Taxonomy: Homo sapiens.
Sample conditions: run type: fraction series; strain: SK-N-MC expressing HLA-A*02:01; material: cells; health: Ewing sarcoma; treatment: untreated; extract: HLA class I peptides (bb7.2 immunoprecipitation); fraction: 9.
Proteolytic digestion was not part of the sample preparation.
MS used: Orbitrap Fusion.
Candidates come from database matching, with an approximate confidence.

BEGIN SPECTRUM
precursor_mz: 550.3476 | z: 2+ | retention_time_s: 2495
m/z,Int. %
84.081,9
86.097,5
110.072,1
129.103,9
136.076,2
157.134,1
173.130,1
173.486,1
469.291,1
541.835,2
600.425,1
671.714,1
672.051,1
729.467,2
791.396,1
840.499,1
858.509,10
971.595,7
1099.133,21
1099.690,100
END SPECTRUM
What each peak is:
mz,ion
600.425,y5
729.467,y6 +E
858.509,y7 +E
971.595,y8 +L
840.499,b7
541.835,parent-NH3^2+
1099.690,parent
84.081,immonium K-NH3
86.097,immonium L/I
Proposed sequence: KLEEALRKL (strong)
Modified residues: none; Elemental formula: C49H90N14O14; Calculated monoisotopic mass: 1098.6761 Da; Precursor mass error: +4.1 ppm; Explained intensity: 77%; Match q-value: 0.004; Protein's organism: Homo sapiens; Neutral mass: 1098.681 Da